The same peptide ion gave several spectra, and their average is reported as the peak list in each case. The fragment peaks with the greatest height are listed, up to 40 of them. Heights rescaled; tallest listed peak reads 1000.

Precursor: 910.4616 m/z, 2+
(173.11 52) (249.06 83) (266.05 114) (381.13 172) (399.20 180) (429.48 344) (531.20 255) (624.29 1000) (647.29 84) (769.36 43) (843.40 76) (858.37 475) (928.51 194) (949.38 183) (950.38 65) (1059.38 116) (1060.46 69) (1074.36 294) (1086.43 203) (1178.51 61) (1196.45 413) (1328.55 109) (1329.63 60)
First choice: FTAATLEHGMHPPVSPK
Assignment confidence: 0.99
Could also be: none close
Calculated mass: 1818.9087 Da
Share of listed intensity explained: 58%
Backbone bonds with an ion: 8 of 16
Protein: Phosphoenolpyruvate carboxylase 1 (PEP1, P04711)
Protein positions: 694-710
Taxon: Zea mays
Stretches of unproven order: F1-T2, A3-T5, L6-E7, P13-K17
Identified fragments:
y6 624.29
y9 949.38
y10 1086.43
y12 1328.55
b2 249.06
b9 928.51
b10 1059.38
b11 1196.45
b12^2+ 647.29
b11-H2O 1178.51
a8 843.40
y9 13C 950.38
b10 13C 1060.46
y12 13C 1329.63

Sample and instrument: In terms of species, the sample is from Zea mays. Fragmentation: HCD. MS2 resolution: low (0.5 m/z tolerance).